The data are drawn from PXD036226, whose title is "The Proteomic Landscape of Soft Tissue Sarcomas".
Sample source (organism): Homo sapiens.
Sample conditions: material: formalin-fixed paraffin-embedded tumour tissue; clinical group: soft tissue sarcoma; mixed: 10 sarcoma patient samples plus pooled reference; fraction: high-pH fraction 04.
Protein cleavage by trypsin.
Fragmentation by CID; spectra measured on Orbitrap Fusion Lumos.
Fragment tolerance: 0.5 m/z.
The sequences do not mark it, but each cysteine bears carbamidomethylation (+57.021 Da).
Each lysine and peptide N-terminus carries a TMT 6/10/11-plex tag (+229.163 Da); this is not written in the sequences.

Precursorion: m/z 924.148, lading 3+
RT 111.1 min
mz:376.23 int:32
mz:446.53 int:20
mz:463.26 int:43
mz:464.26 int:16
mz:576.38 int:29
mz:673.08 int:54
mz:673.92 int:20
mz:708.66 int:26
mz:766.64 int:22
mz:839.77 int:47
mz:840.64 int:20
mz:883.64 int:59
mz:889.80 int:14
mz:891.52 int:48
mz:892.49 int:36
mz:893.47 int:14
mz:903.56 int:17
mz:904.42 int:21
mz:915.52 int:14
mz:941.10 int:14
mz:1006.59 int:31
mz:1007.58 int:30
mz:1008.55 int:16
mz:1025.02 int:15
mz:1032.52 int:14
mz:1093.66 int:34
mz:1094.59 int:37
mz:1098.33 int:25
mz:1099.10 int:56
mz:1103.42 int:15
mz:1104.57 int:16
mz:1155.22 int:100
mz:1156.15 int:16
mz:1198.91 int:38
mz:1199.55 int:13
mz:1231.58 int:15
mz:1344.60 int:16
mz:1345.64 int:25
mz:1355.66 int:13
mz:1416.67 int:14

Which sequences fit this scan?
EYYFAEAQIADFSDPAFISK
Confidence in the match: 0.99

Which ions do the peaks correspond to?
376.23 (y1); 446.53 (y6²⁺); 463.26 (y2); 464.26 (y2 iso1); 576.38 (y3); 708.66 (b10²⁺); 839.77 (b12²⁺); 891.52 (y6); 903.56 (b5); 1006.59 (y7); 1032.52 (b6); 1093.66 (y8); 1098.33 (b17²⁺); 1103.42 (b7); 1231.58 (b8); 1344.60 (b9); 1355.66 (y10)

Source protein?
Heparin cofactor 2 (SERPIND1, P05546), residues 242 to 261.

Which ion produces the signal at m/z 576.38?
m/z 576.38 = y3; the last 3 residues (ISK), charge 1+.